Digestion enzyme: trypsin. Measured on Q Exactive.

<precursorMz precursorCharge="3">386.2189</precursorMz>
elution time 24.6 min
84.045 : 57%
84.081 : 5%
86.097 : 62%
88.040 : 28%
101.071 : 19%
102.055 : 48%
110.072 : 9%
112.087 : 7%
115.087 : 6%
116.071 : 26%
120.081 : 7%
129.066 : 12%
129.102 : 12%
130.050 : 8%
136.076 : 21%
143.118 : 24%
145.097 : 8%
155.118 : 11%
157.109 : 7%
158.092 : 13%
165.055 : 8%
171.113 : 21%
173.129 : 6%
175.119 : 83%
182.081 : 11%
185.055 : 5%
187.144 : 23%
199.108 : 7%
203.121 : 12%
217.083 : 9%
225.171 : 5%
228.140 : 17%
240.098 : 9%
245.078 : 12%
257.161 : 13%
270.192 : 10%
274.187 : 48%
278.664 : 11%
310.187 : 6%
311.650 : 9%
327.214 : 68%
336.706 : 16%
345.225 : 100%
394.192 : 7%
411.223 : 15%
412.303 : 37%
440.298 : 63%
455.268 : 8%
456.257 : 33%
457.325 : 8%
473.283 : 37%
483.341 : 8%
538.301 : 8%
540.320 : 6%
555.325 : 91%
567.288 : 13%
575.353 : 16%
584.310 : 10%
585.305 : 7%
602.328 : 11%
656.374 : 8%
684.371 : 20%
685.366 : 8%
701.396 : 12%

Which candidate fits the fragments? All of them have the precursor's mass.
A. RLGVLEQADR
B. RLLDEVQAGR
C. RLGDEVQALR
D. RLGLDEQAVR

Option D, RLGLDEQAVR.

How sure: 99%
Peak annotations:
m/z 345.225: y3
m/z 555.325: b5
m/z 175.119: y1
m/z 327.214: b3
m/z 440.298: b4
m/z 86.097: imm L/I
m/z 84.045: imm E-H2O
m/z 274.187: y2
m/z 102.055: imm E
m/z 412.303: a4
m/z 473.283: y4
m/z 456.257: y4-NH3
m/z 88.040: imm D
m/z 143.118: internal-LG-CO
m/z 171.113: internal-LG
m/z 684.371: b6
m/z 101.071: imm Q
m/z 158.092: y1-NH3
m/z 257.161: y2-NH3
m/z 245.078: internal-DE
m/z 602.328: y5
m/z 584.310: y5-H2O
m/z 270.192: b2
m/z 217.083: internal-DE-CO
m/z 656.374: a6
m/z 538.301: b5-NH3
m/z 112.087: imm R-NH3
m/z 157.109: y1-H2O
m/z 310.187: b3-NH3